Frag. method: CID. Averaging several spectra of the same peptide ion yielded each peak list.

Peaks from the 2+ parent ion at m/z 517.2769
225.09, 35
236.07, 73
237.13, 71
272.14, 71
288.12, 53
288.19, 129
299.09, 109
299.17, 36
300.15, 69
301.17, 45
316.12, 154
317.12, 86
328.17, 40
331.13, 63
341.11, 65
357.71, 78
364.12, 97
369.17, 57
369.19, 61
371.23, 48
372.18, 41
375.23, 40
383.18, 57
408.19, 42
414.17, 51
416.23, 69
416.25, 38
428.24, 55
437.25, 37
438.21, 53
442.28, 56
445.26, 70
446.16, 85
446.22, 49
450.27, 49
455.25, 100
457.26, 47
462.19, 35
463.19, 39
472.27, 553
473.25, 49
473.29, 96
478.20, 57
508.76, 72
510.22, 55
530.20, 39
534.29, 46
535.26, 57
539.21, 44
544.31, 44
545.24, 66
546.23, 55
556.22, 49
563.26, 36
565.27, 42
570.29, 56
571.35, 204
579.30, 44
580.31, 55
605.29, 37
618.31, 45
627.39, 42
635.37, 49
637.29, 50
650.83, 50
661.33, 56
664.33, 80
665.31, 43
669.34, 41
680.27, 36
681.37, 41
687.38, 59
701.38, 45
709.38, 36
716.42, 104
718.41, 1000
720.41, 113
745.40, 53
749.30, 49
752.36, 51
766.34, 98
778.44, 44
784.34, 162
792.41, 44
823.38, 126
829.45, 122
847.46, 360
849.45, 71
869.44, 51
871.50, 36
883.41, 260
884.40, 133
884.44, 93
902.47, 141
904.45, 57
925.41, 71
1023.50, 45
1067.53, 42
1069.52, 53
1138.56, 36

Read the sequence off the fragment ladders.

Precursor: m/z 517.2769; charge: 2+; neutral mass: 1032.539 Da.

Series: y; read from: C-terminus; start: water plus a proton (19.018):
y(n) 375.23: +356.21 = unidentified residues
y(n) 472.27: +97.04 = P
y(n) 571.35: +99.08 = V
y(n) 718.41: +147.06 = F
y(n) 847.46: +129.05 = E
Remainder from the last y ion to MH+: 186.09 = W

Here is the b series, read from the N-terminus and starting from a proton (1.007):
b2 316.12: +315.11 = possibly E + W
b3 463.19: +147.07 = F

That gives WEFVP<gap 356.21>; these steps do not settle the rest.

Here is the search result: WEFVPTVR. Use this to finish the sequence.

TVR weighs 356.217, for the gap of 356.21.
Calculated mass 1032.539 Da; observed 1032.539 Da.

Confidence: 0.99
Interpreted peaks: 288.12 [a2], 316.12 [b2], 375.23 [y3], 455.25 [y4-NH3], 463.19 [b3], 472.27 [y4], 473.29 [y4 M+1], 508.76 [precursor-NH3++], 571.35 [y5], 701.38 [y6-NH3], 718.41 [y6], 829.45 [y7-H2O], 847.46 [y7]